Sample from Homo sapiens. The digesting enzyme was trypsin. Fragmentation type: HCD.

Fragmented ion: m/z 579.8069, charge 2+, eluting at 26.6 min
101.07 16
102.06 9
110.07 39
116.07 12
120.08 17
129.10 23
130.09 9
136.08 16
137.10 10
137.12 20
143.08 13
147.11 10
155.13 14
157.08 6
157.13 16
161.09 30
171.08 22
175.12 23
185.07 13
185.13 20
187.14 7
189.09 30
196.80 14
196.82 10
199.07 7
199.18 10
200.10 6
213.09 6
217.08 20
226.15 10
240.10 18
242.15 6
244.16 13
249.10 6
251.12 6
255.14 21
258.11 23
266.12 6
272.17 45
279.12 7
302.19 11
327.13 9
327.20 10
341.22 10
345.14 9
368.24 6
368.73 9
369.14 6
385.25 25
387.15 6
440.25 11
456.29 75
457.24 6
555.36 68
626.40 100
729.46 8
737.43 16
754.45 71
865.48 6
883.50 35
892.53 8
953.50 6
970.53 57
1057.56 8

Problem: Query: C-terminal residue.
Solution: R = arginine.

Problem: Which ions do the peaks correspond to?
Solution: 101.07 -> imm. Q, 102.06 -> imm. E, 157.13 -> internal AL-CO, 161.09 -> a2, 171.08 -> b2-H2O, 175.12 -> y1, 185.13 -> internal AL, 189.09 -> b2, 199.07 -> internal SE-H2O, 200.10 -> internal QA, 217.08 -> internal SE, 242.15 -> internal AVA, 255.14 -> y2-NH3, 258.11 -> b3-H2O, 272.17 -> y2, 327.13 -> internal SEQ-H2O, 345.14 -> internal SEQ, 385.25 -> y3, 387.15 -> b4-H2O, 456.29 -> y4, 555.36 -> y5, 626.40 -> y6, 737.43 -> y7-NH3, 754.45 -> y7, 865.48 -> y8-H2O, 883.50 -> y8, 953.50 -> y9-NH3, 970.53 -> y9, 1057.56 -> y10

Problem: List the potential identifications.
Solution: TSSEQAVALPR - secure

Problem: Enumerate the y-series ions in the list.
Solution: y1, y2, y3, y4, y5, y6, y7, y8, y9 and y10.